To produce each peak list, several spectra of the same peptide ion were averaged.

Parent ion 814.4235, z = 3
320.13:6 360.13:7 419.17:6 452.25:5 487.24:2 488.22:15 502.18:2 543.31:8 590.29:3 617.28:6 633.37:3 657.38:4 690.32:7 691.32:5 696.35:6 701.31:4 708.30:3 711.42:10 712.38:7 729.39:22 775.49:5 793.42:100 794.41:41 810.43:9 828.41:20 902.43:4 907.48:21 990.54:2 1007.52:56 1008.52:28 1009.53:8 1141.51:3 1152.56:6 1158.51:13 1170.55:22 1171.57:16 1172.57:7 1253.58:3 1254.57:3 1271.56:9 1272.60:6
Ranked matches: {"ATSDLQLVQSDLYTLVDGFVTR": "90%"}
Modifications: none
Chemical formula: C108H173N27O37
Explained intensity: 75%
Order not fixed by the main ion series: A1-L5, Q6-L7, Q9-D11, T14-L15, V16-R22
Fragment ions: 488.22 = b5; 633.37 = y11-H2O++; 701.31 = a7; 711.42 = b7-H2O; 729.39 = b7; 793.42 = y7; 794.41 = y7 iso1; 810.43 = b8-H2O; 828.41 = b8; 990.54 = y9-NH3; 1007.52 = y9; 1008.52 = y9 iso1; 1141.51 = b11-NH3; 1152.56 = y10-H2O; 1158.51 = b11; 1170.55 = y10; 1171.57 = y10 iso1; 1253.58 = b12-H2O; 1271.56 = b12; 1272.60 = b12 iso1

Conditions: Taxonomy: Zea mays. Precursor fragmentation: HCD. The fragment scans are low resolution (about ±0.5 m/z).